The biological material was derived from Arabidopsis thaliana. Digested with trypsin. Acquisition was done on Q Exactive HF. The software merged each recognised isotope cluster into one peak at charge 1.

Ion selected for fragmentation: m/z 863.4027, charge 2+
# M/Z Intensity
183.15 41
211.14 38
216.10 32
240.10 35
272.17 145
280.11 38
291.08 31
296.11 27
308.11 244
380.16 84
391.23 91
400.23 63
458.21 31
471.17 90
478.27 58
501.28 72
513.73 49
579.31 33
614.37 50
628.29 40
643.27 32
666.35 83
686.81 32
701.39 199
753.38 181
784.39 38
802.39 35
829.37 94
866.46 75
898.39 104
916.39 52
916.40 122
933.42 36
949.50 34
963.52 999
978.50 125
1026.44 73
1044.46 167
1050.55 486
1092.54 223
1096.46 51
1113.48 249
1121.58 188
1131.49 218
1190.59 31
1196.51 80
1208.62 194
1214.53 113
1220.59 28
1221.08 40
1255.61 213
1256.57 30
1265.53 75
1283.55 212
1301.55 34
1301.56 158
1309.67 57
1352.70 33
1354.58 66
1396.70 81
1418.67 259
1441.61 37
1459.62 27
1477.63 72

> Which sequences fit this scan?
FC(+57.02)YYNNYSLTQPR
Estimated probability: 0.90

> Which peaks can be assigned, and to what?
mz,ion
1418.67,y11
308.11,b2
1092.54,y9
1255.61,y10
701.39,y6
272.17,y2
978.50,y8
471.17,b3
501.28,y4
400.23,y3
280.11,a2

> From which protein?
Dof zinc finger protein DOF4.6 (DOF4.6, Q8LAP8), residues 65 to 77 (other genes whose proteins hold it: 20).

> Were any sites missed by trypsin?
Count: 0.